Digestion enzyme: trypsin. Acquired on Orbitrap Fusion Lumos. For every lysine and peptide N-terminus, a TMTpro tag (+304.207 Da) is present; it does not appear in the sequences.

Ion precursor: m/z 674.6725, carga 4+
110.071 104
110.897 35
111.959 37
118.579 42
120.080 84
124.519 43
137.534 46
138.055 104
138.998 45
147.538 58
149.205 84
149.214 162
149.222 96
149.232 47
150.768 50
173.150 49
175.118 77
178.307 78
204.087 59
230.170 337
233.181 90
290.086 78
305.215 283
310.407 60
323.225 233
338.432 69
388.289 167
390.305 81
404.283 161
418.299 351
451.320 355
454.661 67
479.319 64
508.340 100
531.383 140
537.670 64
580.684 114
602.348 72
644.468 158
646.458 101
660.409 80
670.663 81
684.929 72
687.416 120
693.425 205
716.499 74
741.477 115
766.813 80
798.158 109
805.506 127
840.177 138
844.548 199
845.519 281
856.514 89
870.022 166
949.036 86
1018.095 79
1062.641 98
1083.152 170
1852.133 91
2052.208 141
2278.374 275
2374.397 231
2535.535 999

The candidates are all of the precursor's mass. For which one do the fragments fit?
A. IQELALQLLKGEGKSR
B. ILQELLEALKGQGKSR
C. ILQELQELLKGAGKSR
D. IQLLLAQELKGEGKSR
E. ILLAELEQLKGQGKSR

E; ILLAELEQLKGQGKSR. b and y ions matched: 3 for A, 7 for B, 5 for C, 4 for D and 13 for E.

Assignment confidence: 99%
Peak assignments: 175.118 is y1; 305.215 is tag ion; 390.305 is a1; 418.299 is b1; 531.383 is b2; 644.468 is b3; 684.929 is y7++; 741.477 is y8++; 805.506 is y9++; 844.548 is b5; 870.022 is y10++; 1018.095 is y13-NH3++; 1083.152 is y14++; 1852.133 is y11; 2052.208 is y13; 2278.374 is y15